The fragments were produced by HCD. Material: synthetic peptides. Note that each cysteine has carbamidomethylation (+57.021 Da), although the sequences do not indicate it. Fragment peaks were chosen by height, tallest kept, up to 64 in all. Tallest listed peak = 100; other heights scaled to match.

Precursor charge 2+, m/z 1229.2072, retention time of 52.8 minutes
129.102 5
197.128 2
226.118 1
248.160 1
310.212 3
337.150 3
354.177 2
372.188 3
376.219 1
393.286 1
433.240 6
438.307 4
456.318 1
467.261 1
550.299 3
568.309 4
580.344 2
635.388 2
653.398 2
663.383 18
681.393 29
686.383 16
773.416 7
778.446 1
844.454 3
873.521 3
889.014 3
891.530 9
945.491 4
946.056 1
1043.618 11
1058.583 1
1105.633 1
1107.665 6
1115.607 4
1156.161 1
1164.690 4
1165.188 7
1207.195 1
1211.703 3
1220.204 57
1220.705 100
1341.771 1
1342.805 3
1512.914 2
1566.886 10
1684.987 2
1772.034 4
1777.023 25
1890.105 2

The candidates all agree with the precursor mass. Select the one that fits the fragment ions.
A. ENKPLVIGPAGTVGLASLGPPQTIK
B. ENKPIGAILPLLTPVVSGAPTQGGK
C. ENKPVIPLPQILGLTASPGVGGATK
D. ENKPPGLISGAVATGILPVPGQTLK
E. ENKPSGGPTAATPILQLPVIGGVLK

Candidate C.

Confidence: 99%
Fragment ions: 248.160 [y2 +TK], 376.219 [y4 +GA], 433.240 [y5 +G], 686.383 [y8 +PGV], 773.416 [y9 +S], 844.454 [y10 +A], 945.491 [y11 +T], 1058.583 [y12 +L], 1115.607 [y13 +G], 1341.771 [y15 +IL], 1566.886 [y17 +PQ], 1777.023 [y19 +PL], 889.014 [y19++], 1890.105 [y20 +I], 1043.618 [y22++ +PV], 1107.665 [y23++ +K], 1164.690 [y24++ +N], 372.188 [b3 +ENK], 568.309 [b5 +PV], 681.393 [b6 +I], 778.446 [b7 +P], 891.530 [b8 +L], 1342.805 [b12], 1512.914 [b14 +GL], 1684.987 [b16 +TA], 1772.034 [b17 +S], 1105.633 [b23++], 1156.161 [b24++ +T], 129.102 [y1-H2O], 354.177 [b3-H2O], 550.299 [b5-H2O], 663.383 [b6-H2O], 873.521 [b8-H2O], 653.398 [a6], 1220.204 [parent-H2O++], 1220.705 [parent-NH3++], 197.128 [int PV], 226.118 [int PQ], 310.212 [int PVI], 438.307 [int KPVI], 1165.188 [y24++ iso1]